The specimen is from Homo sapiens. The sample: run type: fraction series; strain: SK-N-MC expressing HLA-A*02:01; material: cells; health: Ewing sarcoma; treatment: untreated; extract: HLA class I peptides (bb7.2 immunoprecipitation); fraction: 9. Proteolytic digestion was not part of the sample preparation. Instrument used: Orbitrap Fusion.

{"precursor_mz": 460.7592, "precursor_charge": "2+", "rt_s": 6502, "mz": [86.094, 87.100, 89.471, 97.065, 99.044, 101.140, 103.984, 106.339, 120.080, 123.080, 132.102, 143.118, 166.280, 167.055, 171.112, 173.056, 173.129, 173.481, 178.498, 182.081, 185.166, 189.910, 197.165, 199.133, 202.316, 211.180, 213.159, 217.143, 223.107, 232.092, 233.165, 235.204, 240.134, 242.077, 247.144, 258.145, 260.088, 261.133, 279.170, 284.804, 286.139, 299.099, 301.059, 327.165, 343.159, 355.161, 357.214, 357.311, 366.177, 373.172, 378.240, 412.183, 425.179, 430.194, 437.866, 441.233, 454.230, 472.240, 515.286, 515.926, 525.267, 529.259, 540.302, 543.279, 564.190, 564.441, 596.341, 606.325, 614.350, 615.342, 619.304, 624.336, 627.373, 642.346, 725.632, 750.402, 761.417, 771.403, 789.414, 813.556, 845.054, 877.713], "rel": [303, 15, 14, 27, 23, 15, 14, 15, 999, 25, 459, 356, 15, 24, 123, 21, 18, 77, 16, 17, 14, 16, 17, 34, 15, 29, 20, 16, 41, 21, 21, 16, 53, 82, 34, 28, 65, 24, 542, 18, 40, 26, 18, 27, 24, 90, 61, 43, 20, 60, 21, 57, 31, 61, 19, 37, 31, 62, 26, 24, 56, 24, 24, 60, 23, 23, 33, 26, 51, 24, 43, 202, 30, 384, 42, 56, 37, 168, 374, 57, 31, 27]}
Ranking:
  GLDGSLVFL - 0.99
Calculated monoisotopic mass: 919.5015 Da; Bond coverage: 7 of 8; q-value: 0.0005; Source protein: E3 ubiquitin-protein ligase MARCHF6 (MARCHF6, O60337); Position in protein: 279-287; Species: Homo sapiens; Order not shown by the fragments: G1-L2
Labelled peaks: 86.094 imm(L/I); 120.080 imm(F); 132.102 y1; 143.118 a2; 171.112 b2; 173.056 int. DG; 185.166 int. LV-CO; 213.159 int. LV; 242.077 int. DGS-H2O; 247.144 int. VF; 258.145 a3; 260.088 int. DGS; 279.170 y2; 286.139 b3; 343.159 b4; 357.214 int. GSLV; 373.172 int. LDGS; 378.240 y3; 412.183 b5-H2O; 430.194 b5; 515.286 a6; 525.267 b6-H2O; 543.279 b6; 614.350 a7; 624.336 b7-H2O; 642.346 b7; 750.402 y7; 761.417 a8; 771.403 b8-H2O; 789.414 b8